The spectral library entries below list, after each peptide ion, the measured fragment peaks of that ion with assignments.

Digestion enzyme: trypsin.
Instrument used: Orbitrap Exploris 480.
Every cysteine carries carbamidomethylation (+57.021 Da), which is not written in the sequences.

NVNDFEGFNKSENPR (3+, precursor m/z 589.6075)
{120.081, 47} <imm F>;
{127.086, 10};
{129.102, 57};
{130.086, 12};
{136.075, 38};
{141.102, 25};
{143.118, 14};
{147.113, 24};
{155.081, 10};
{157.134, 13};
{169.097, 24};
{171.149, 9};
{173.092, 19};
{173.128, 37};
{175.119, 52} <y1>;
{185.129, 17};
{185.165, 17};
{186.123, 100} <a2>;
{187.144, 16};
{197.130, 13};
{199.180, 12};
{201.124, 25};
{214.119, 18} <b2>;
{215.139, 53};
{218.149, 12};
{226.534, 67};
{226.566, 70};
{230.077, 14};
{243.134, 17};
{246.155, 9};
{251.103, 9};
{272.171, 21} <y2>;
{288.202, 13};
{308.161, 11};
{326.170, 25};
{379.198, 10};
{386.211, 9} <y3>;
{397.208, 22};
{415.219, 11};
{515.277, 26};
{524.764, 12} <y9^2>;
{525.256, 11};
{579.279, 43};
{579.812, 9};
{581.278, 12};
{586.317, 19};
{602.291, 25} <y5>;
{650.318, 31};
{662.822, 13} <y11^2>;
{663.318, 15} <y11^2 iso1>;
{720.337, 11} <y12^2>;
{749.415, 10};
{763.406, 16};
{768.833, 10} <y13-NH3^2>;
{777.348, 28} <y13^2>;
{777.860, 19};
{844.429, 16} <y7>;
{871.481, 10};
{878.423, 11};
{935.479, 21};
{966.469, 14};
{978.529, 13};
{1048.510, 30} <y9>;
{1177.554, 12} <y10>
Confidence: high

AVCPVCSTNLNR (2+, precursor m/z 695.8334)
{120.081, 2};
{129.102, 6};
{133.043, 89} <imm C(cam)>;
{134.042, 2};
{135.039, 2};
{136.076, 2};
{143.117, 23} <a2>;
{146.003, 2};
{147.114, 2};
{169.060, 2};
{169.133, 13} <internal PV-CO>;
{171.112, 13} <b2>;
{175.118, 12} <y1>;
{188.139, 3};
{197.127, 8} <internal PV>;
{226.534, 10};
{226.566, 11};
{230.095, 4} <internal CP-CO>;
{240.136, 4};
{241.063, 3};
{258.088, 2} <internal CP>;
{289.161, 6} <y2>;
{303.149, 3} <a3>;
{331.143, 15} <b3>;
{357.159, 21} <internal VCP>;
{402.245, 3} <y3>;
{432.708, 2};
{433.205, 2};
{489.207, 2};
{490.089, 1};
{495.212, 2};
{501.566, 2};
{530.760, 14} <y9^2>;
{601.767, 8} <y10-H2O^2>;
{610.778, 14} <y10^2>;
{617.333, 7} <y5>;
{675.015, 2};
{704.370, 22} <y6>;
{773.407, 2};
{831.355, 2};
{847.367, 2} <y7-NH3>;
{864.396, 52} <y7>;
{963.463, 18} <y8>;
{973.445, 2};
{1016.511, 2};
{1043.479, 5};
{1060.517, 100} <y9>;
{1220.546, 14} <y10>;
{1222.542, 2};
{1228.387, 2}
Confidence: high

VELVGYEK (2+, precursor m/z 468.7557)
{120.081, 100};
{127.087, 22};
{129.102, 63} <y1-H2O>;
{130.087, 17} <y1-NH3>;
{136.076, 85} <imm Y>;
{141.066, 11};
{143.118, 23};
{147.113, 32} <y1>;
{155.081, 40};
{155.119, 8};
{157.134, 18};
{158.093, 15};
{159.076, 11};
{159.092, 9};
{159.113, 8};
{169.134, 8};
{171.112, 11};
{171.150, 8};
{173.128, 19};
{174.722, 8};
{175.119, 84};
{178.053, 30};
{183.113, 9};
{185.129, 11};
{185.165, 18};
{186.088, 9};
{187.071, 10};
{187.108, 11};
{187.145, 22};
{191.119, 8};
{197.128, 18};
{200.103, 10};
{201.124, 61} <a2>;
{207.113, 32};
{210.025, 17};
{213.161, 10};
{215.140, 18};
{226.531, 27};
{226.563, 48};
{229.119, 44} <b2>;
{231.114, 10};
{235.109, 13};
{240.135, 8};
{241.997, 10};
{242.150, 10};
{258.147, 15} <y2-H2O>;
{268.959, 12};
{276.157, 11} <y2>;
{338.184, 10};
{367.199, 8};
{434.219, 8};
{474.256, 21};
{488.293, 9};
{496.244, 38} <y4>;
{516.279, 9};
{595.314, 26} <y5>;
{596.303, 9};
{663.350, 9};
{684.396, 15};
{685.391, 10};
{708.394, 39} <y6>;
{823.423, 15};
{837.440, 17} <y7>;
{861.462, 18}
Confidence: high

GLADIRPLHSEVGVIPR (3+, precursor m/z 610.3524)
{120.080, 51};
{129.102, 46};
{130.064, 8};
{130.085, 12};
{136.075, 44};
{141.101, 10};
{143.080, 7};
{143.117, 76} <a2>;
{147.112, 19};
{157.096, 8};
{157.133, 20};
{158.092, 8} <y1-NH3>;
{159.076, 10};
{159.091, 13};
{159.112, 27};
{169.096, 9};
{169.132, 8};
{171.111, 33} <b2>;
{173.091, 15};
{173.127, 20};
{175.118, 40} <y1>;
{183.149, 9};
{185.127, 14};
{185.164, 15};
{187.107, 22};
{187.143, 18};
{197.127, 10};
{199.179, 13};
{201.123, 20};
{215.103, 8};
{215.138, 9};
{221.084, 10};
{226.537, 73};
{226.569, 35};
{239.094, 25};
{242.150, 12} <b3>;
{255.144, 12} <y2-NH3>;
{272.170, 8} <y2>;
{285.007, 11};
{299.060, 18};
{351.221, 9};
{355.068, 100};
{355.119, 9};
{415.034, 12};
{473.285, 8};
{489.269, 7};
{541.338, 22} <y5>;
{542.348, 9};
{564.312, 16};
{564.806, 8};
{631.347, 15};
{640.403, 15} <y6>;
{692.346, 9};
{736.935, 32} <y13^2>;
{756.403, 8};
{791.434, 13};
{794.439, 11} <y14^2>;
{794.945, 14} <y14^2 iso1>;
{829.970, 34} <y15^2>;
{836.489, 11} <b8>;
{856.483, 17} <y8>;
{904.499, 7};
{991.484, 8};
{1032.549, 8}
Confidence: high

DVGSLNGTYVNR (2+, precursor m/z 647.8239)
{120.081, 34};
{127.086, 8};
{129.065, 13};
{129.102, 58};
{129.112, 8};
{130.086, 15};
{130.894, 8};
{136.075, 53} <imm Y>;
{143.118, 12};
{145.096, 11};
{147.112, 27};
{157.134, 12};
{158.091, 13} <y1-NH3>;
{159.076, 16} <internal GT>;
{159.092, 14};
{161.001, 10};
{171.113, 20};
{172.070, 8} <internal NG>;
{173.129, 18} <internal SL-CO>;
{175.119, 80} <y1>;
{185.164, 12};
{187.107, 100} <a2>;
{187.142, 10};
{189.086, 10};
{197.128, 10};
{201.124, 22} <internal SL>;
{207.113, 10};
{215.102, 41} <b2>;
{215.141, 10};
{226.535, 75};
{226.567, 48};
{228.133, 17} <internal LN>;
{240.134, 27};
{255.145, 12};
{272.127, 15} <b3>;
{272.170, 13};
{341.144, 15} <b4-H2O>;
{419.239, 13};
{551.297, 16} <y4>;
{579.281, 10};
{639.335, 11};
{652.345, 17} <y5>;
{701.428, 19};
{709.361, 43} <y6>;
{806.372, 15} <y7-NH3>;
{809.378, 13};
{823.402, 51} <y7>;
{865.390, 9};
{925.466, 13};
{936.489, 30} <y8>;
{1080.536, 61} <y10>
Confidence: high

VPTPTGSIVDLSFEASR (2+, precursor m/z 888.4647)
{120.081, 25} <imm F>;
{129.102, 14};
{136.076, 16};
{155.081, 5};
{157.132, 5};
{159.092, 8};
{159.112, 8};
{169.133, 12} <a2>;
{171.113, 13};
{175.119, 14} <y1>;
{178.053, 5};
{183.148, 8};
{185.128, 5};
{187.108, 15};
{197.128, 13} <b2>;
{199.107, 14};
{201.123, 7};
{207.110, 6};
{211.144, 6};
{212.102, 6};
{213.086, 6};
{215.139, 5};
{226.525, 13};
{226.557, 100};
{244.130, 6};
{258.111, 5};
{268.165, 9};
{286.177, 5};
{325.187, 6};
{343.197, 8};
{386.195, 5};
{403.233, 6};
{633.299, 5};
{670.341, 5};
{696.331, 7} <y6>;
{739.879, 13} <y14^2>;
{740.838, 5};
{761.351, 6};
{787.397, 6};
{787.893, 14};
{809.412, 10} <y7>;
{839.399, 6};
{874.436, 7};
{924.438, 16} <y8>;
{984.500, 9};
{985.503, 14};
{986.486, 10};
{1018.583, 14};
{1023.507, 18} <y9>;
{1029.504, 5};
{1117.544, 9};
{1132.619, 7};
{1194.598, 6};
{1223.630, 8} <y11>;
{1233.691, 8};
{1248.603, 6};
{1271.671, 6};
{1280.646, 8} <y12>;
{1281.633, 9};
{1306.710, 9};
{1334.701, 9};
{1381.679, 7} <y13>;
{1478.741, 25} <y14>;
{1579.792, 10} <y15>
Confidence: high